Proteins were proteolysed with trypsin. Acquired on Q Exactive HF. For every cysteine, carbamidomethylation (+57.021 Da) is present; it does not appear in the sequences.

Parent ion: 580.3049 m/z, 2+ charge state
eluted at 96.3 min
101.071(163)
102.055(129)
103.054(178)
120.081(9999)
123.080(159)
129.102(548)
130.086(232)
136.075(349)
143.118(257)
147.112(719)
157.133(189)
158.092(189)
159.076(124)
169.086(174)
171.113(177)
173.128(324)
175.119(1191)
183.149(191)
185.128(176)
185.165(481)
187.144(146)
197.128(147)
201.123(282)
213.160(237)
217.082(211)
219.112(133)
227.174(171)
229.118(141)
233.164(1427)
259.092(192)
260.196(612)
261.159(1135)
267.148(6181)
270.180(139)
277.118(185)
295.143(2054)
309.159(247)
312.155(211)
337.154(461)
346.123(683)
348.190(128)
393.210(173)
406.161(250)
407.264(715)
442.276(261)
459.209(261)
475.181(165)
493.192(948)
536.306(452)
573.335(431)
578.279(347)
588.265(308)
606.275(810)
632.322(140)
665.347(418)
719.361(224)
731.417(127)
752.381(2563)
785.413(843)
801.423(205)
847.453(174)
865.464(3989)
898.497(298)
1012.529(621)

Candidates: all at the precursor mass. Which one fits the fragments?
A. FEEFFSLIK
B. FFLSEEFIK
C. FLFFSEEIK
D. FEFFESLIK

Candidate B. The number of matched b and y ions is 5 for A, 9 for B, 5 for C and 4 for D.

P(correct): 99%
Peak labels:
- imm(F), 120.08
- a2, 267.15
- y7, 865.46
- y6, 752.38
- b2, 295.14
- internal-FL-CO, 233.16
- internal-FL, 261.16
- internal-SEEF, 493.19
- y1, 147.11
- y3, 407.26
- internal-SEE, 346.12
- y8, 1012.53
- y2, 260.20
- y1-H2O, 129.10
- y4, 536.31
- y5, 665.35
- internal-LS-CO, 173.13
- internal-LS, 201.12
- internal-LSEE, 459.21
- internal-EEF, 406.16
- y1-NH3, 130.09
- internal-SE, 217.08
- internal-EE, 259.09
- internal-EF, 277.12
- y7-H2O, 847.45
- imm(E), 102.06
- internal-FLS, 348.19